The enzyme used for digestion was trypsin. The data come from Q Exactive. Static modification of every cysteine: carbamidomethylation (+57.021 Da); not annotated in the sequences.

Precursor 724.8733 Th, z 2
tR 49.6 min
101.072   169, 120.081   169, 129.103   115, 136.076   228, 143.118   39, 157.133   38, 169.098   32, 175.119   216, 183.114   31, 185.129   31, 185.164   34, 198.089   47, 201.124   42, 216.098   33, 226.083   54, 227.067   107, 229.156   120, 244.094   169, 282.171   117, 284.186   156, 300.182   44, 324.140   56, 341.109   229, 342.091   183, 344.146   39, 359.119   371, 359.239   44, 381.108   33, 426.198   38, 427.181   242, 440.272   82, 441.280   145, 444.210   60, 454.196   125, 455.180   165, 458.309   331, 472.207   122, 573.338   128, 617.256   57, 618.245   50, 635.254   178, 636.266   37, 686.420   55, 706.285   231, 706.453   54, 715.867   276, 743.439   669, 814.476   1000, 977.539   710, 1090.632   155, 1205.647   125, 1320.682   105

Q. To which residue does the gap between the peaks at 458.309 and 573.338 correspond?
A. Gap 115.029: aspartate (D), residue mass 115.027.

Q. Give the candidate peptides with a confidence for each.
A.
1. QDDLYAGLDVALR (0.99)

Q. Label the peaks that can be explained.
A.
* 175.119 = y1 +R
* 359.239 = y3 +AL
* 458.309 = y4 +V
* 573.338 = y5 +D
* 686.420 = y6 +L
* 743.439 = y7 +G
* 814.476 = y8 +A
* 977.539 = y9 +Y
* 1090.632 = y10 +L
* 1205.647 = y11 +D
* 1320.682 = y12 +D
* 244.094 = b2 +QD
* 359.119 = b3 +D
* 472.207 = b4 +L
* 441.280 = y4-NH3
* 226.083 = b2-H2O
* 227.067 = b2-NH3
* 341.109 = b3-H2O
* 342.091 = b3-NH3
* 454.196 = b4-H2O
* 455.180 = b4-NH3
* 617.256 = b5-H2O
* 618.245 = b5-NH3
* 101.072 = a1
* 216.098 = a2
* 444.210 = a4
* 715.867 = precursor-H2O²⁺
* 157.133 = internal AL-CO
* 185.129 = internal AL
* 344.146 = internal DDL
* 136.076 = Imm-Y

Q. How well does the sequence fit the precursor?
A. The theoretical value, m/z 724.8726, yields a relative error of +0.9 ppm.

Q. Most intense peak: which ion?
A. The m/z 814.476 peak is y8, meaning the last 8 residues (AGLDVALR), charge 1+.

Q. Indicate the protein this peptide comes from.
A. Organic solvent tolerance protein (MXAN_2708, Q1D8U8), residues 398 to 410.

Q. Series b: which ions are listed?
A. b2, b3 and b4.